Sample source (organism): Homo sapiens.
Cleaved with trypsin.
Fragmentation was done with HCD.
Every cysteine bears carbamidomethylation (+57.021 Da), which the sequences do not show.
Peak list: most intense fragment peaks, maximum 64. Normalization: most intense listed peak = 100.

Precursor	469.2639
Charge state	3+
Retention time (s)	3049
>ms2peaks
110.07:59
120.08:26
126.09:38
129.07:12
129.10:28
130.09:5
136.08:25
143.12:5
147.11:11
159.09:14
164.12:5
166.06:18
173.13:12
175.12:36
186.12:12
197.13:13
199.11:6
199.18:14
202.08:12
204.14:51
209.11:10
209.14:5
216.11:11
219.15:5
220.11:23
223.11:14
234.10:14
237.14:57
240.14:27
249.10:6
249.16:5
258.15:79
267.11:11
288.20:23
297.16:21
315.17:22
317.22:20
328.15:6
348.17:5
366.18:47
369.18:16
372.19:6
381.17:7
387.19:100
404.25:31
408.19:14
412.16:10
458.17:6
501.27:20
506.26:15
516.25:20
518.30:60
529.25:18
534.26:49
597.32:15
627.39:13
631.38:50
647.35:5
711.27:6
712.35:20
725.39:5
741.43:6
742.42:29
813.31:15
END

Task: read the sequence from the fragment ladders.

The precursor's neutral mass is 1404.770 Da, given m/z 469.2639 and charge 3+.

y ladder, starting at 19.018 for water plus a proton, read from the C-terminus:
y1 147.11: +128.09 = K
y2 204.14: +57.03 = G
y3 317.22: +113.08 = L/I
y4 404.25: +87.03 = S
y5 518.30: +114.05 = N
y6 631.38: +113.08 = L/I
Gap between the last y ion and the whole peptide (MH+): 774.40 = a stretch of undetermined residues

b-ion ladder, read starting at the N-terminus, from a single proton (1.007):
b2 258.15: +257.14 = a gap that could be E + K, or R + T
b3 387.19: +129.04 = E
b4 534.26: +147.07 = F
b5 647.35: +113.09 = L/I

Across the two ladders, b 647.35 to the complement of y 631.38: 128.05 = Q

Result: [257.14]EFLQLNSLGK, incomplete where a mass is shown. L is written for L/I.

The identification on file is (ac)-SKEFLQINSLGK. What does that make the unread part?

(ac)-SK accounts for the 257.14 gap (calc. 257.138).
Calculated mass 1404.761 Da; observed 1404.770 Da.

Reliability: 0.99
Marked peaks: {"imm. F": 120.08, "y1-H2O+": 129.10, "y1-NH3+": 130.09, "y1+": 147.11, "y2-H2O+": 186.12, "internal NS": 202.08, "y2+": 204.14, "b2-H2O+": 240.14, "b2+": 258.15, "b5-H2O++": 315.17, "y3+": 317.22, "b3-H2O+": 369.18, "b3+": 387.19, "y4+": 404.25, "y5-NH3+": 501.27, "a4+": 506.26, "b4-H2O+": 516.25, "y5+": 518.30, "b4+": 534.26, "y6+": 631.38, "b5+": 647.35, "y7-H2O+": 741.43, "y7-NH3+": 742.42}